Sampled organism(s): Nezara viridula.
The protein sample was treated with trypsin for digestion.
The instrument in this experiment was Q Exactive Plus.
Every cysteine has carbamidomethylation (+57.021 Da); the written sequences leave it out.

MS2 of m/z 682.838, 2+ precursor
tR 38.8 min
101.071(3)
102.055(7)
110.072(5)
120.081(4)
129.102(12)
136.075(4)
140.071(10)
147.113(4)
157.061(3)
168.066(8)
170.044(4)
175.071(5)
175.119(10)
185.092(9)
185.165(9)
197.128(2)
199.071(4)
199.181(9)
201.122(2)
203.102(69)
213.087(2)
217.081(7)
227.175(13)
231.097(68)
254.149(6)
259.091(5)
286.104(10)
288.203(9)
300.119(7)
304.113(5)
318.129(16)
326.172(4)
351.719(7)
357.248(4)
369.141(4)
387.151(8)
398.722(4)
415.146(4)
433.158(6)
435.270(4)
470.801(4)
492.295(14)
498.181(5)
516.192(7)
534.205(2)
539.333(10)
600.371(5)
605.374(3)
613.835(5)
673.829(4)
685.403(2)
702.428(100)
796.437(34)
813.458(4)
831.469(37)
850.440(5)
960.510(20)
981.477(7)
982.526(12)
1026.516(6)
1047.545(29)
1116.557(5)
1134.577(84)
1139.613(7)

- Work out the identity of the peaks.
  175.119  y1 +R
288.203  y2 +L
435.270  y3 +F
492.295  y4 +G
605.374  y5 +L
702.428  y6 +P
351.719  y6^2
831.469  y7 +E
960.510  y8 +E
1047.545  y9 +S
1134.577  y10 +S
231.097  b2 +TE
318.129  b3 +S
534.205  b5 +SE
685.403  y6-NH3
813.458  y7-H2O
1116.557  y10-H2O
213.087  b2-H2O
300.119  b3-H2O
387.151  b4-H2O
516.192  b5-H2O
203.102  a2
673.829  precursor-H2O^2
157.061  internal-SS-H2O
175.071  internal-SS
199.071  internal-ES-H2O
217.081  internal-ES
259.091  internal-EE
286.104  internal-ESS-H2O
304.113  internal-ESS
433.158  internal-ESSE
102.055  imm E
120.081  imm F

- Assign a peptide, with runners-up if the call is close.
  TESSEEPLGFLR - 0.99

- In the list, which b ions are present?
  b2, b3 and b5.

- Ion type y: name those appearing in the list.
  y1, y2, y3, y4, y5, y6, y7, y8, y9 and y10.

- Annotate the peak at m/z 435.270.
  At m/z 435.270: y3, corresponding to the last 3 residues (FLR), charge 1+.